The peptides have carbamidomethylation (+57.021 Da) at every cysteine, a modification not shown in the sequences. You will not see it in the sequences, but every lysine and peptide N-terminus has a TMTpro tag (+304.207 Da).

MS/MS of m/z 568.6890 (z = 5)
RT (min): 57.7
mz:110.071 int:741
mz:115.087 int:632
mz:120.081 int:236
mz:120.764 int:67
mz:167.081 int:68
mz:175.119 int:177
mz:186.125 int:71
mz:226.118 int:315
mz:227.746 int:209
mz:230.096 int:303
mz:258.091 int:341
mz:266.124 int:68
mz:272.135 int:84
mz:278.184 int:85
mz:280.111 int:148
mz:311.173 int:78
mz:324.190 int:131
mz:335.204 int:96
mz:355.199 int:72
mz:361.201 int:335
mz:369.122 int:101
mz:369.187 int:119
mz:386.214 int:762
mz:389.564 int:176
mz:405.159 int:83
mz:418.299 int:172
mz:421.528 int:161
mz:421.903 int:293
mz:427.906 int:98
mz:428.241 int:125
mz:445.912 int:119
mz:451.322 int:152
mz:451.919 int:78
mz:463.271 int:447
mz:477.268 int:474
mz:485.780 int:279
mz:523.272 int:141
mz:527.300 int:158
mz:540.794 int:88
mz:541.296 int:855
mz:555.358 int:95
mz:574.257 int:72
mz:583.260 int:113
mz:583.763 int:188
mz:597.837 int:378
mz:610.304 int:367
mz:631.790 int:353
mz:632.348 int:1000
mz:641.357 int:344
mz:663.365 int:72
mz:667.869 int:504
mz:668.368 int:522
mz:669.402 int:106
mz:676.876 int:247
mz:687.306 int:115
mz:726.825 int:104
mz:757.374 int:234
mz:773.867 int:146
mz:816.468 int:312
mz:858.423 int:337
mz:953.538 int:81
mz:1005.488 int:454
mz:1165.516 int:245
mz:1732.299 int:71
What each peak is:
y1: 175.12
y3: 386.21
y4: 523.27
y5: 610.30
y6: 757.37
y7: 858.42
y8: 1005.49
y9: 1165.52
y9^2: 583.26
y10^2: 631.79
y10^3: 421.53
b1: 418.30
b2: 555.36
b2^2: 278.18
b3: 669.40
b3^2: 335.20
b4: 816.47
b5: 953.54
b5^2: 477.27
b6^2: 541.30
b6^3: 361.20
b7^2: 597.84
b8^2: 641.36
b8^3: 427.91
b9^2: 676.88
y2-NH3: 272.14
y3-NH3: 369.19
y9-H2O^2: 574.26
y11-NH3^2: 687.31
b8-H2O^2: 632.35
b9-H2O^2: 667.87
b9-NH3^2: 668.37
int PQ: 226.12
int PC-CO: 230.10
int PC: 258.09
int HQ: 266.12
int PCF: 405.16
immonium H: 110.07
immonium F: 120.08
b8^3 M+1: 428.24
Matches:
#1 LHNFHQLSAPQPCFTFSHPNR	0.99
PTMs: only the fixed ones
Chemical formula: C122[13C]7H188N36[15N]2O33S
Calculated monoisotopic mass: 2838.4097 Da
Explained intensity: 75%
Protein: Protein arginine N-methyltransferase 5 (PRMT5, O14744)
Taxon: Homo sapiens
Precursor neutral mass: 2838.409 Da

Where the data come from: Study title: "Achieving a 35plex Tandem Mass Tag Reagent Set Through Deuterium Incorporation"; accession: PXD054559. The origin of the sample is Homo sapiens. Sample conditions: material: cells. Protease: trypsin. Fragmented using HCD.